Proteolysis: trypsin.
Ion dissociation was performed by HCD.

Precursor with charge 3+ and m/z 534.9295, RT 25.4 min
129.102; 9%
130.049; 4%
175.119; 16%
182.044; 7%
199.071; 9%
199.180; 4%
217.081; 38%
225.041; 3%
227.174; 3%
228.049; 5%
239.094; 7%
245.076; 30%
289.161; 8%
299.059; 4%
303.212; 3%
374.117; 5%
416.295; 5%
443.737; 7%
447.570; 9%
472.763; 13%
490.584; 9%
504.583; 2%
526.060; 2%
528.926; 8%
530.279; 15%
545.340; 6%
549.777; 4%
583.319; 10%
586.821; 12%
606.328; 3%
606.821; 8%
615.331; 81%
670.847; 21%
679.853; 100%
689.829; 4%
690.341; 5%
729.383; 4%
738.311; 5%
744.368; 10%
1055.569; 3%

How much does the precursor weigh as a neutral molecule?
The m/z less the proton mass (1.00728), all multiplied by 3, is 1601.767 Da.

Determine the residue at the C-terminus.
That is arginine (R).

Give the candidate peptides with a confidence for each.
N(deam)EEGLDRNEEIKR [99%]

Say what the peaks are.
m/z 175.119: y1
m/z 217.081: a2
m/z 228.049: b2-17
m/z 245.076: b2
m/z 303.212: y2
m/z 374.117: b3
m/z 416.295: y3
m/z 472.763: y7^2
m/z 528.926: p-18^3
m/z 530.279: y8^2
m/z 545.340: y4
m/z 586.821: y9^2
m/z 606.328: y10-18^2
m/z 606.821: y10-17^2
m/z 615.331: y10^2
m/z 670.847: y11-18^2
m/z 679.853: y11^2
m/z 744.368: y12^2